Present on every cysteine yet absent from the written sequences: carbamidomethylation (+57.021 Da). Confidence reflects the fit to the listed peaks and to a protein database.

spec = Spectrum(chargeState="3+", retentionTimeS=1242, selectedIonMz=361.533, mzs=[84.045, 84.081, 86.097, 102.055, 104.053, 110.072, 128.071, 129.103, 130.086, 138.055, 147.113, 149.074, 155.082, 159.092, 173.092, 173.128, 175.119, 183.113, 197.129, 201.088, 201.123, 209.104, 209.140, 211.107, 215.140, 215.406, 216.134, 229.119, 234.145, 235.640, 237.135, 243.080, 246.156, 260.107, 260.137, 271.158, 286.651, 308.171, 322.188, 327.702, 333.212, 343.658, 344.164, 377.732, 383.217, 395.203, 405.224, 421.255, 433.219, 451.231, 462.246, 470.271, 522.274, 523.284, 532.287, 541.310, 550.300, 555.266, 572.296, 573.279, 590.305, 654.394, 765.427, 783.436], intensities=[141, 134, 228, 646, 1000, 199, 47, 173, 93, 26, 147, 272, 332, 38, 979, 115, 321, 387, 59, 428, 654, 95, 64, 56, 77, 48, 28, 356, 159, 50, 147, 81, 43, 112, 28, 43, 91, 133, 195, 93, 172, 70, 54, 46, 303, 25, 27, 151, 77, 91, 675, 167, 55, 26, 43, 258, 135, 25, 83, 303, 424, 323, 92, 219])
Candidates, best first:
- AEVELAHVSK (very strong)
Calculated mass: 1081.5768 Da
Protein match: Sugar transport protein (ABC superfamily, atp_bind) (N-terminal) putative phenotypic repressor of mal operon (C-terminal) (FRAAL3762, Q0RJA7)
Residues: 2-11
Species: Frankia alni
Residues whose order the peaks leave open: A1-E2
Fragment assignments: immonium E-H2O (84.045), immonium K-NH3 (84.081), immonium L/I (86.097), immonium E (102.055), immonium H (110.072), y1-H2O (129.103), y1-NH3 (130.086), y1 (147.113), a2 (173.092), b2 (201.088), y2-H2O (216.134), y2 (234.145), y4++ (235.640), y5++ (271.158), internal AHV (308.171), internal LAH (322.188), y6++ (327.702), y3 (333.212), y7-H2O++ (383.217), internal AHVS (395.203), internal LAHV (421.255), internal ELAH (451.231), y4 (470.271), y5 (541.310), y6 (654.394), y7-H2O (765.427), y7 (783.436)

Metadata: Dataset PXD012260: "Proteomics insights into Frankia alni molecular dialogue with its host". The sample comes from Frankia alni ACN14a. Conditions of this sample: strain: ACN14a. The protease here was trypsin. Data were collected on Q Exactive.